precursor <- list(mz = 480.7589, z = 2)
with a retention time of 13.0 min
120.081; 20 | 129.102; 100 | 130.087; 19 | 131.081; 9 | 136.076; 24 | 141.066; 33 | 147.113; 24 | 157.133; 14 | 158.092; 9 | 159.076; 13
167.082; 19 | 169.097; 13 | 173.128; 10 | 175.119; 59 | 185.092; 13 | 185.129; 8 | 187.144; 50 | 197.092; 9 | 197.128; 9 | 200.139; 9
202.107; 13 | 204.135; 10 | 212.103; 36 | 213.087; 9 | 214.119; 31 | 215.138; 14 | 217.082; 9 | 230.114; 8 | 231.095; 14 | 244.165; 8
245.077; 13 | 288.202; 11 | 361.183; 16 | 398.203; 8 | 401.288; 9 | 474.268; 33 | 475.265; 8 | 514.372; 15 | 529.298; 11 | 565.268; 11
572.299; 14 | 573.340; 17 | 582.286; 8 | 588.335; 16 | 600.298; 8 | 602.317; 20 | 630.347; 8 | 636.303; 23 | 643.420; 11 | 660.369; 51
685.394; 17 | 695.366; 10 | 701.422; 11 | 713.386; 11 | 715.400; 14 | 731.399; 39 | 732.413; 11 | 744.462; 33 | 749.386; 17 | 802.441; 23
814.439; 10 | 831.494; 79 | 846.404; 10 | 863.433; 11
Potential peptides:
* GTAASVLADR (0.99)
Mods: none
Monoisotopic mass: 959.5036 Da
Precursor mass error: -0.4 ppm
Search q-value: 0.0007
Observed mass: 959.503 Da
Order taken from the database: G1-T2, A8-D9
Labelled peaks: 175.12 [y1+], 660.37 [y6+], 731.40 [y7+], 212.10 [b3-H2O+], 141.07 [b2-H2O+], 474.27 [y4+], 802.44 [y8+], 573.34 [y5+], 361.18 [y3+], 159.08 [b2+], 131.08 [a2+], 158.09 [y1-NH3+], 230.11 [b3+]
Probably mixed in: VNLAM[Oxidation]DVGK, charge 2, m/z 481.75; its peaks: 147.11 [y1+], 204.14 [y2+], 214.12 [b2+], 565.27 [y5+], 636.30 [y6+], 749.39 [y7+], 863.43 [y8+]

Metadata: The proteins had been digested by trypsin. The fragmentation method was HCD, and the measurements were made on Q Exactive HF.